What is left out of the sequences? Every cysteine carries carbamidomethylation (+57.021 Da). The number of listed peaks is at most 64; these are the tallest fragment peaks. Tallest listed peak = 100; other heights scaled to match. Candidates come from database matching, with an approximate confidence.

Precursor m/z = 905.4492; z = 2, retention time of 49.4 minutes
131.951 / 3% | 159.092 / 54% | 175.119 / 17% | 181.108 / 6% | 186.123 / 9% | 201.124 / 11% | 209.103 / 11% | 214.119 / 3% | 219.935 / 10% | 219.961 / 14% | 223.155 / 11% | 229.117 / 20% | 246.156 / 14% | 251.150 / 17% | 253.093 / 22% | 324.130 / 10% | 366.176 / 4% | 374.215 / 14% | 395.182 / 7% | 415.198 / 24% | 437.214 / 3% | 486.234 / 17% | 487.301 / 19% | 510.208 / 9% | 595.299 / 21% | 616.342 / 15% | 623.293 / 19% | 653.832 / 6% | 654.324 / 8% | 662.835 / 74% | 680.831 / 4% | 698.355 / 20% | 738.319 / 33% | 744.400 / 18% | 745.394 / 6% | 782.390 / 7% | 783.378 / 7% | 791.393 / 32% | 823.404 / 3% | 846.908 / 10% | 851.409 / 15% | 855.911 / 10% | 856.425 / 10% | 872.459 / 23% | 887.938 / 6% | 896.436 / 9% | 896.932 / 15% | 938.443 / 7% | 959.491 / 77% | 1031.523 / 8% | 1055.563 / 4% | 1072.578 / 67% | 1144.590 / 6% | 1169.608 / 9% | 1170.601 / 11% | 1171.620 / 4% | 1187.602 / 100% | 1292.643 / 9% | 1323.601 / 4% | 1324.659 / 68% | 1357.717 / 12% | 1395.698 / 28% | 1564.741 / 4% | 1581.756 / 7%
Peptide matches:
1. VEWAHDLSQQELQAR [0.99]
Mods: none
Precursor mass error: +1.8 ppm
Bond coverage: 14 of 14
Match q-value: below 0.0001
Taxon: Drosophila melanogaster
Peak annotations:
immonium W 159.092
y1 175.119
internal AH-CO 181.108
a2 201.124
internal AH 209.103
b2 229.117
y2 246.156
internal HD 253.093
internal AHD 324.130
internal HDL 366.176
y3 374.215
internal WAH 395.182
b3 415.198
internal AHDL 437.214
b4 486.234
y4 487.301
internal WAHD 510.208
a5 595.299
y5 616.342
b5 623.293
y11-H2O++ 653.832
y11-NH3++ 654.324
y11++ 662.835
y12++ 698.355
b6 738.319
y6 744.400
y13-H2O++ 782.390
y13++ 791.393
y14-H2O++ 846.908
b7 851.409
y14++ 855.911
y7 872.459
prec-H2O++ 896.436
prec-NH3++ 896.932
b8 938.443
y8 959.491
y9 1072.578
y10 1187.602
b11 1323.601
y11 1324.659
y12 1395.698
b13 1564.741

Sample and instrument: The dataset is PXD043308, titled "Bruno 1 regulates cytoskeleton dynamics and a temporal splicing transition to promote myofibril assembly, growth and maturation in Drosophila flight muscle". The biological source of the sample is Drosophila melanogaster. The sample: material: flight muscle. Proteolysis: trypsin. The mass spectrometer used was Q Exactive HF, with HCD as the fragmentation method.